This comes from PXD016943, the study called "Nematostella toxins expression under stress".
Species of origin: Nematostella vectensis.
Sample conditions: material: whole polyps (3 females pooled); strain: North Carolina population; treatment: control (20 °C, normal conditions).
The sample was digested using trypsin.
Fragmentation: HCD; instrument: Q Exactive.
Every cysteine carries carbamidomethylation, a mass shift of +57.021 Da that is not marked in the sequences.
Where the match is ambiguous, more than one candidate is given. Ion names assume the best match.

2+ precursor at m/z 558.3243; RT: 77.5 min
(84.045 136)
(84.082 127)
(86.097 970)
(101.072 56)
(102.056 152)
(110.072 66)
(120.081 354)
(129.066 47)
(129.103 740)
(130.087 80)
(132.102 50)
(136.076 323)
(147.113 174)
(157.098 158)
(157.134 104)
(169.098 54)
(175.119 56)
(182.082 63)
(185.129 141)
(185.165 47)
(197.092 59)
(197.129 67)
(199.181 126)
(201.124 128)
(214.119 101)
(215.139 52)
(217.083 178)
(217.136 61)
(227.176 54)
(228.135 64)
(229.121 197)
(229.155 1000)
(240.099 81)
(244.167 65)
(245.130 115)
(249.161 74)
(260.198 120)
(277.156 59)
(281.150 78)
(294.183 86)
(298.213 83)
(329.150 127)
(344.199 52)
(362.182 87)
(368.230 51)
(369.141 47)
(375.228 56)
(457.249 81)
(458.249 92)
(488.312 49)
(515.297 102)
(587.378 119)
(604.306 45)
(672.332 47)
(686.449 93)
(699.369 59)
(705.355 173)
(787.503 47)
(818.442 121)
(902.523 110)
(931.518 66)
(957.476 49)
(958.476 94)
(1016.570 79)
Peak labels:
y1+ +K 147.113
y2+ +I 260.198
y3+ +D 375.228
y4+ +I 488.312
y5+ +V 587.378
y6+ +V 686.449
y7+ +T 787.503
y8+ +D 902.523
y9+ +N 1016.570
b2+ +VN 214.119
b3+ +D 329.150
y1-H2O+ 129.103
y1-NH3+ 130.087
b2-NH3+ 197.092
imm. K-NH3 84.082
imm. L/I 86.097
First choice: VNDTVVIDIK (99%)
Monoisotopic mass: 1114.6234 Da
Share of listed intensity explained: 35%
Bonds covered: 9 of 9
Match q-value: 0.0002
Protein match: 40S ribosomal protein S4 (NEMVEDRAFT_v1g173646, A7SRV8)
Organism: Nematostella vectensis
Measured neutral mass: 1114.634 Da
Residues the ladder does not order: none